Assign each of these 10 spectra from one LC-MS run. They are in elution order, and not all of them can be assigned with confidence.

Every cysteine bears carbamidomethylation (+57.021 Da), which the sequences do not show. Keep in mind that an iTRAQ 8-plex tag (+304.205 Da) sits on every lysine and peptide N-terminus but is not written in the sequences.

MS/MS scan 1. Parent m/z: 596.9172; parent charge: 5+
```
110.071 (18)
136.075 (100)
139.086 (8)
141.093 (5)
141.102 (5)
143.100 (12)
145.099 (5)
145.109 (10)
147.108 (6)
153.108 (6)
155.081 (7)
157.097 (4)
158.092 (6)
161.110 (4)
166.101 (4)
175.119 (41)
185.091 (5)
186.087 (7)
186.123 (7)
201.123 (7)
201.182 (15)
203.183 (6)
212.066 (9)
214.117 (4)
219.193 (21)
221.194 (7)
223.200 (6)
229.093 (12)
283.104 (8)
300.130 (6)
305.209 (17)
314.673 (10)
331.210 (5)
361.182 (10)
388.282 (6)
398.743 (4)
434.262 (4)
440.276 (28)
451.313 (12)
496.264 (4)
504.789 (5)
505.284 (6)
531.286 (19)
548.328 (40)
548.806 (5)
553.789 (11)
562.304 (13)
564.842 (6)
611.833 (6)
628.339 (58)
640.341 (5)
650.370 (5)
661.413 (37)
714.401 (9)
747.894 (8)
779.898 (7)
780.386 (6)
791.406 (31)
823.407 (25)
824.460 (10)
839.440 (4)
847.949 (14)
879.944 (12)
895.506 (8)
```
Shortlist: {"KDLYANNVLSGGTTM(+15.99)YPGIADR": 0.90}
PTMs: oxidation on M15
Formula: C116[13C]14H210N34[15N]2O41S
Explained intensity: 39%
Bonds covered: 7 of 21
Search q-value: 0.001
Fragment matches: y1 175.119; y3 361.182; y5 531.286; y6 628.339; y6(2+) 314.673; y7 791.406; b4(2+) 564.842; b7(2+) 714.401; y1-NH3 158.092; int(ANN) 300.130; immonium Y 136.075; whole tag 305.209

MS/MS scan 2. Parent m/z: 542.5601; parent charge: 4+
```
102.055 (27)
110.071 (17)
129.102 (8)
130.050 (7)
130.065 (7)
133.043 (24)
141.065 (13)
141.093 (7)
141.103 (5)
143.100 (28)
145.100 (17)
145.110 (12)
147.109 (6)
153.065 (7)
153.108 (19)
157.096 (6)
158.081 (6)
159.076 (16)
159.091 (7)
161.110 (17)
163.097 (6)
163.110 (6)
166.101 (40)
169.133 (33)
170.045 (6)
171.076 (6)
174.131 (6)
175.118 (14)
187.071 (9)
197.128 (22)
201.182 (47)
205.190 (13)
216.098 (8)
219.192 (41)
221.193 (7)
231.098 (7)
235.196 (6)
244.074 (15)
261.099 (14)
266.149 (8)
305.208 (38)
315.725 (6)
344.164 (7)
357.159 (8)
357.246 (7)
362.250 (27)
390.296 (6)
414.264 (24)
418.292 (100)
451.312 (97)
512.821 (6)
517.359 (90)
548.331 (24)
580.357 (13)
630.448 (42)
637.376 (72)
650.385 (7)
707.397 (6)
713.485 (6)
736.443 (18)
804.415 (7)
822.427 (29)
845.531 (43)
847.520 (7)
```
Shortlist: {"IVLTNPVCTEVGEK": 0.98}
PTMs: only the fixed ones
Formula: C81[13C]14H163N23[15N]2O29S
Explained intensity: 46%
Bonds covered: 8 of 13
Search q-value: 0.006
Fragment matches: y1 451.312; y2 580.357; y3 637.376; y4 736.443; b1 418.292; b2 517.359; b3 630.448; b5 845.531; b4-H2O 713.485; a1 390.296; immonium E 102.055; immonium C(cam) 133.043; whole tag 305.208

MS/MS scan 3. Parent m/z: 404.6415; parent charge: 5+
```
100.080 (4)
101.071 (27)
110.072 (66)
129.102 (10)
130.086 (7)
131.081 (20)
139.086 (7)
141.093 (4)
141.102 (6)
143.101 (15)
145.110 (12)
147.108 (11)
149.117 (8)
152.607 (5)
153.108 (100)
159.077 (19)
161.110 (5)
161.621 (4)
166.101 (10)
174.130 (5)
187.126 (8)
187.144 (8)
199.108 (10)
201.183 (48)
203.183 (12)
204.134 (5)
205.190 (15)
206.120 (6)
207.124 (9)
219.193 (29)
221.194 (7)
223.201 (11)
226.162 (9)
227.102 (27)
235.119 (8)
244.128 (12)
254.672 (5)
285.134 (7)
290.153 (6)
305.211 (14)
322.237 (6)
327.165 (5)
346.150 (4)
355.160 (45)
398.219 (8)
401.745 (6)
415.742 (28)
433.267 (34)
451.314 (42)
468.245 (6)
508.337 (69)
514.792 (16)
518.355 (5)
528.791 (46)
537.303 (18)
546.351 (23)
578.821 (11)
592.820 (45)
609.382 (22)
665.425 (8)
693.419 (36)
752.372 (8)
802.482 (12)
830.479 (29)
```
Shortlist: {"QLFHPEQLITGK": 0.80, "QIFHPEQLITGK": 0.20}
Fragment matches (best match): y1 451.314; y1(2+) 226.162; y2 508.337; y2(2+) 254.672; y3 609.382; b1 433.267; b2 546.351; b3 693.419; b4 830.479; b4(2+) 415.742; b6(2+) 528.791; b7(2+) 592.820; a2 518.355; a3 665.425; a4 802.482; int(TG-CO) 131.081; int(TG) 159.077; int(PE-CO) 199.108; int(HP-CO) 207.124; int(PE) 227.102; int(HP) 235.119; int(FH) 285.134; int(PEQ) 355.160; int(LFH) 398.219; int(PEQL) 468.245; immonium Q 101.071; immonium H 110.072; whole tag 305.211

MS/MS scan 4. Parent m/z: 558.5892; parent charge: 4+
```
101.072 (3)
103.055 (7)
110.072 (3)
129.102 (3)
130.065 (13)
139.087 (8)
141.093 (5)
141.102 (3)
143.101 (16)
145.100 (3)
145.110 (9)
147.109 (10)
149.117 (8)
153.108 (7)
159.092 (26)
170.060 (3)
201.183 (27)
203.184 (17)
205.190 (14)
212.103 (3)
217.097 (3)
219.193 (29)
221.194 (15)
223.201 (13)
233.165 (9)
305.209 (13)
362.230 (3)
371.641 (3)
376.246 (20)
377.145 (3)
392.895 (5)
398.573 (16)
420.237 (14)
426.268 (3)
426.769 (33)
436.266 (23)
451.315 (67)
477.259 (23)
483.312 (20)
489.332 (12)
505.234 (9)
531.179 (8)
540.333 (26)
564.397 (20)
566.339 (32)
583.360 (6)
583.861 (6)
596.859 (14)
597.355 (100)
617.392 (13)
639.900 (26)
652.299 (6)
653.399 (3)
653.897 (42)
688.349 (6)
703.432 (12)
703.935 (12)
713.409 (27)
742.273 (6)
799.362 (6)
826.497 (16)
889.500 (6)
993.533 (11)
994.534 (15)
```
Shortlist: {"DKLNNLVLFDK": 0.90}
PTMs: only the fixed ones
Formula: C81[13C]21H171N24[15N]3O27
Explained intensity: 44%
Bonds covered: 10 of 10
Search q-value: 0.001
Fragment matches: y1 451.315; y2 566.339; y3 713.409; y4 826.497; b1 420.237; b2(2+) 426.769; b3(2+) 483.312; b4(2+) 540.333; b5(2+) 597.355; b6(2+) 653.897; b7(2+) 703.432; whole tag 305.209; b7(2+)+i 703.935

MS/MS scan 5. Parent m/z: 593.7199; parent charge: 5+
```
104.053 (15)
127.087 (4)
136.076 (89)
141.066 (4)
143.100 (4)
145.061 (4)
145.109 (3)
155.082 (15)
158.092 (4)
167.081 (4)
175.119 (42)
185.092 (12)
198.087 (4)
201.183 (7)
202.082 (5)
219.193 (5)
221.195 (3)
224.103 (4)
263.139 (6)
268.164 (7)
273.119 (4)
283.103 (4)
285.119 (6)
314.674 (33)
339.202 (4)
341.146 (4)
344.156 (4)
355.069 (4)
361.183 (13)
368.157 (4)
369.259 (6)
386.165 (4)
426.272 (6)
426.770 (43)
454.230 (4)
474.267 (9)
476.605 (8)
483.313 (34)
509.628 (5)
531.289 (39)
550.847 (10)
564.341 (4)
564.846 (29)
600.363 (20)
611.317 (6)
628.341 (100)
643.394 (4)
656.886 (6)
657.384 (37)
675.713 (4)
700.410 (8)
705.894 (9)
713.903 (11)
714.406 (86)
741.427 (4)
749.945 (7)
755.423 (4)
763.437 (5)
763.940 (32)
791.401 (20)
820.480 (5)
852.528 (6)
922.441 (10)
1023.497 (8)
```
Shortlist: {"KDLYANNVLSGGTTMYPGIADR": 0.99}
PTMs: only the fixed ones
Formula: C116[13C]14H210N34[15N]2O40S
Explained intensity: 82%
Bonds covered: 17 of 21
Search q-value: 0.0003
Fragment matches: y1 175.119; y3 361.183; y4 474.267; y5 531.289; y6 628.341; y6(2+) 314.674; y7 791.401; y8 922.441; y9 1023.497; b1(2+) 369.259; b2 852.528; b2(2+) 426.770; b3(2+) 483.313; b4(2+) 564.846; b5(2+) 600.363; b6(2+) 657.384; b7(2+) 714.406; b8(2+) 763.940; b9(2+) 820.480; y1-NH3 158.092; y2-NH3 273.119; y3-NH3 344.156; y6-NH3 611.317; b7-NH3(2+) 705.894; b8-NH3(2+) 755.423; int(PG-CO) 127.087; int(SG) 145.061; int(PG) 155.082; int(SGG) 202.082; int(PGI) 268.164; int(PGIA) 339.202; int(PGIAD) 454.230; immonium M 104.053; immonium Y 136.076

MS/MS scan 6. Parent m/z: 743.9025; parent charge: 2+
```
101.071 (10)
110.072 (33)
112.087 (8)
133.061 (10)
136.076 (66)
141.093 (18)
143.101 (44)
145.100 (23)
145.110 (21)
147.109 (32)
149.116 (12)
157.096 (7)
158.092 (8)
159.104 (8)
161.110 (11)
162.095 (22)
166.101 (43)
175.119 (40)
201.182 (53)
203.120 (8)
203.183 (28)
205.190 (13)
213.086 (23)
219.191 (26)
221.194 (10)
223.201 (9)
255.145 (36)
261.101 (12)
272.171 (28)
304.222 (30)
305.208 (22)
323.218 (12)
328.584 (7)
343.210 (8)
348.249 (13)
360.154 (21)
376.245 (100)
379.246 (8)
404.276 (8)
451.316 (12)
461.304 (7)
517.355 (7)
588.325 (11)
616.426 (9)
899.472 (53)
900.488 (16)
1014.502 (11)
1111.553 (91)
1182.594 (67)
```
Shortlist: {"APDFVFYAPR": 0.75}
Fragment matches: y1 175.119; y2 272.171; y3 343.210; y7 899.472; y8 1014.502; y9 1111.553; b1 376.245; b3 588.325; y1-NH3 158.092; y2-NH3 255.145; a1 348.249; int(PDF) 360.154; immonium R-NH3 112.087; immonium Y 136.076

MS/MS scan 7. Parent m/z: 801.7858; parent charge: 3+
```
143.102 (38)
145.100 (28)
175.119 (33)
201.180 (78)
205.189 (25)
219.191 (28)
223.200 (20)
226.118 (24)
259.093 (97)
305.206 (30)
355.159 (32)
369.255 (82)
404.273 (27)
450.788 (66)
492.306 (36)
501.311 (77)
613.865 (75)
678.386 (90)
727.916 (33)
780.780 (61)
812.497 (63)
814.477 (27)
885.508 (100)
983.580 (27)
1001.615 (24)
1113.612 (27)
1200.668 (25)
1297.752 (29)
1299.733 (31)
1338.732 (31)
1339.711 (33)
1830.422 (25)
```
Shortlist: {"KYTPQEVAM(+15.99)ATVTALR": 0.90}
PTMs: oxidation on M9
Formula: C92[13C]14H179N27[15N]2O31S
Explained intensity: 50%
Bonds covered: 7 of 15
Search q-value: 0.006
Fragment matches: y1 175.119; b1(2+) 369.255; b2(2+) 450.788; b3 1001.615; b3(2+) 501.311; b5(2+) 613.865; b6(2+) 678.386; b7(2+) 727.916; y9-CH4SO 885.508; y11-CH4SO 1113.612; b3-H2O(2+) 492.306; b6-NH3 1338.732; int(PQE) 355.159

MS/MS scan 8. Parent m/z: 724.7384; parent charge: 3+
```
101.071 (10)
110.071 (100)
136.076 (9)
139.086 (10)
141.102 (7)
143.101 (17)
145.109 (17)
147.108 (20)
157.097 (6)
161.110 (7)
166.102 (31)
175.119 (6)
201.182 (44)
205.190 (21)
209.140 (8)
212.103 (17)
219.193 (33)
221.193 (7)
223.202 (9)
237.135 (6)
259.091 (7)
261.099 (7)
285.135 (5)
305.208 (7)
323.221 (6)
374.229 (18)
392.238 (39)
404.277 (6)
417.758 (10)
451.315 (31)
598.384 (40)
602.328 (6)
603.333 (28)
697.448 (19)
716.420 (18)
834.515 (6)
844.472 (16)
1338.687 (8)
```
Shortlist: {"SPNIQFEAFHVFK": 0.99}
PTMs: only the fixed ones
Formula: C89[13C]14H154N24[15N]2O25
Explained intensity: 56%
Bonds covered: 8 of 12
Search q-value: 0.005
Fragment matches: y1 451.315; y2 598.384; y3 697.448; y4 834.515; y4(2+) 417.758; b1 392.238; b3 603.333; b4 716.420; b5 844.472; b9 1338.687; int(HV-CO) 209.140; int(PN) 212.103; int(HV) 237.135; int(FH) 285.135; immonium Q 101.071; immonium H 110.071; whole tag 305.208

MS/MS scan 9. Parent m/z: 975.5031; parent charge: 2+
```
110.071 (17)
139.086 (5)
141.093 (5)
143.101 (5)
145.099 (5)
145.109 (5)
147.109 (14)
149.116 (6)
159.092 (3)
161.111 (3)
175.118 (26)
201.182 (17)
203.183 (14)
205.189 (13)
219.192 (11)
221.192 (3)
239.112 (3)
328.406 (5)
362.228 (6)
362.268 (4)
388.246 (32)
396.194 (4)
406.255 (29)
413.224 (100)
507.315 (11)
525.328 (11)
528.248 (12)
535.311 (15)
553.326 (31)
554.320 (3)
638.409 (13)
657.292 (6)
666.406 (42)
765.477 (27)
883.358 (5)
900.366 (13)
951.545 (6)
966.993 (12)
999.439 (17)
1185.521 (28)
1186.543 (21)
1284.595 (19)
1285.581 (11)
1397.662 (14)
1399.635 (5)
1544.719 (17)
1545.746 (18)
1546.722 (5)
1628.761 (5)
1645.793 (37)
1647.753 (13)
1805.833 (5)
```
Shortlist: {"SFLIWVNEEDHTR": 0.99}
PTMs: only the fixed ones
Formula: C81[13C]7H132N23[15N]O26
Explained intensity: 36%
Bonds covered: 7 of 12
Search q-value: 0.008
Fragment matches: y1 175.118; y3 413.224; y4 528.248; y5 657.292; y7 900.366; y8 999.439; y9 1185.521; b4 765.477; b5 951.545; y3-NH3 396.194; y7-NH3 883.358; precursor-NH3(2+) 966.993; immonium H 110.071; immonium W 159.092

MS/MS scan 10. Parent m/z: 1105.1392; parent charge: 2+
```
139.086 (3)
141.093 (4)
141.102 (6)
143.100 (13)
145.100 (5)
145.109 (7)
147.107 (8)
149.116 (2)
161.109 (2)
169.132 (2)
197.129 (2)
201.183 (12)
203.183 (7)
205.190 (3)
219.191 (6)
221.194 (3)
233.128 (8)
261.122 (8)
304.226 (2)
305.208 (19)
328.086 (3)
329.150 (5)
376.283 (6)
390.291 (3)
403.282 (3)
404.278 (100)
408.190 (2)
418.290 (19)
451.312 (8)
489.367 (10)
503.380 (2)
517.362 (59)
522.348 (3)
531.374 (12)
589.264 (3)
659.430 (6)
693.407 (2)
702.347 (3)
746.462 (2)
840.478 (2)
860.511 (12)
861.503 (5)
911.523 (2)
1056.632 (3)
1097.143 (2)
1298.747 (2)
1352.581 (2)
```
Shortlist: {"LLQSNPVLEAFGNAK": 0.99}
PTMs: only the fixed ones
Formula: C86[13C]14H165N25[15N]2O28
Explained intensity: 23%
Bonds covered: 11 of 14
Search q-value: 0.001
Fragment matches: y1 451.312; y2 522.348; y4 693.407; y5 840.478; y6 911.523; b1 418.290; b2 531.374; b3 659.430; b4 746.462; b5 860.511; b7 1056.632; b9 1298.747; a2 503.380; whole tag 305.208

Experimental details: The digestion used trypsin. Spectra from Q Exactive.